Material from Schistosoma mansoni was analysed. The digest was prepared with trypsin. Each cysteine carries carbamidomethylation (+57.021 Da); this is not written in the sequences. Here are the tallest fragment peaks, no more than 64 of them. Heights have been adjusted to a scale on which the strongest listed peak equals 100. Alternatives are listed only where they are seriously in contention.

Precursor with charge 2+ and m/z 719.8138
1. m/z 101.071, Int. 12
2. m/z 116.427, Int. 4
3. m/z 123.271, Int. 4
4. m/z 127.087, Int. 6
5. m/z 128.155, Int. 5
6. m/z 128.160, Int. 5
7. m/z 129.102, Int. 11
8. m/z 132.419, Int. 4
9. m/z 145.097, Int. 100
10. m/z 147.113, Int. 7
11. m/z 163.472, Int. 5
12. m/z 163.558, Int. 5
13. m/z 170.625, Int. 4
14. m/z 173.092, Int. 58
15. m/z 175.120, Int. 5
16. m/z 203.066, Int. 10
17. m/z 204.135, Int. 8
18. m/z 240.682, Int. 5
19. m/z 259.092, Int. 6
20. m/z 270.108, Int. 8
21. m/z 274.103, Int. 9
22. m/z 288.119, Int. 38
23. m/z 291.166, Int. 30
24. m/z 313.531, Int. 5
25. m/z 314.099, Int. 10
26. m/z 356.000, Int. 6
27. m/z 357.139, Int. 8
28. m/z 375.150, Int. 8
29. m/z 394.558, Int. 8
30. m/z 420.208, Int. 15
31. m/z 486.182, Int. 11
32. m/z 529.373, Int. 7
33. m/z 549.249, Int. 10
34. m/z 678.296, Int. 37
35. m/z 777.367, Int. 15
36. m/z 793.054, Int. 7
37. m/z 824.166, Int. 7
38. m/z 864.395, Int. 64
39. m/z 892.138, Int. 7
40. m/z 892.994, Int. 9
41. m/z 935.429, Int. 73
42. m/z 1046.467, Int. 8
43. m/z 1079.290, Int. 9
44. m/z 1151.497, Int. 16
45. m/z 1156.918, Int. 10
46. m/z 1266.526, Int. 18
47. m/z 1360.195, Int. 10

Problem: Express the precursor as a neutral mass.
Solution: Taking the proton mass 1.00728 off the m/z and then multiplying by 2 gives 1437.613 Da.

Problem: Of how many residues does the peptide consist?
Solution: It has 14 residues.

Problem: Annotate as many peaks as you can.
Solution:
- y(1)-H2O, 129.102
- a(2), 145.097
- y(1), 147.113
- b(2), 173.092
- DS internal, 203.066
- y(2), 204.135
- EE internal, 259.092
- b(3)-H2O, 270.108
- ADS internal, 274.103
- b(3), 288.119
- y(3), 291.166
- b(4)-H2O, 357.139
- b(4), 375.150
- y(4), 420.208
- b(5)-H2O, 486.182
- y(5), 549.249
- y(6), 678.296
- y(7), 777.367
- y(8), 864.395
- y(9), 935.429
- y(10)-H2O, 1046.467
- y(11), 1151.497
- y(12), 1266.526

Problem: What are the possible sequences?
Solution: TADSEASVEEESGK - 99%

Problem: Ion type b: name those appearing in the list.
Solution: b2, b3 and b4.

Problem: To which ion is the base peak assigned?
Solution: The annotation at m/z 145.097 is a(2), which stands for the first 2 residues (TA), charge 1+, minus CO.

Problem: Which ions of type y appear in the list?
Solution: y1, y2, y3, y4, y5, y6, y7, y8, y9, y11 and y12.

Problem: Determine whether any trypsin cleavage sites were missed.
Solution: Zero.